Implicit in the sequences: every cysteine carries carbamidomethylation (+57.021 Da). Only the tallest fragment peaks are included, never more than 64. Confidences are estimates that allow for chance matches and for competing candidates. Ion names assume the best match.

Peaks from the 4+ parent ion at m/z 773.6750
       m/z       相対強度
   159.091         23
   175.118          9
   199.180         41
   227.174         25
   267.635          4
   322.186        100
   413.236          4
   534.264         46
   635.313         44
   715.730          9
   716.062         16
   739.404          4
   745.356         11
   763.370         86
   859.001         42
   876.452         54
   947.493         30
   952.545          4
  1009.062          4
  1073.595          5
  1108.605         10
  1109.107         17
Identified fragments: 175.118 y1, 322.186 y2, 534.264 y4, 267.635 y4^2+, 635.313 y5, 763.370 y6, 876.452 y7, 947.493 y8, 227.174 b2, 413.236 b4, 859.001 b16^2+, 1009.062 b18^2+, 715.730 b19^3+, 1108.605 b20^2+, 739.404 b20^3+, 745.356 y6-H2O, 199.180 a2, 159.091 imm W, 716.062 b19^3+ 13C, 1109.107 b20^2+ 13C
Sequence: ILEGLGVKVDRPTPLQWNQAIQTPDFR
Certainty: 90%
Precursor mass error: +3.1 ppm | Intensity explained: 98% | Measured neutral mass: 3090.671 Da | Order not fixed by the main ion series: E3-G4, L5-Q16, W17-N18, P24-D25

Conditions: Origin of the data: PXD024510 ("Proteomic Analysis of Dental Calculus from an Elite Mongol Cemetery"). Sample details: organism: Homo sapiens; material: dental calculus (archaeological); extract: SP3 protein extraction, trypsin digest. The protein sample was treated with trypsin for digestion. Instrument of acquisition: Q Exactive.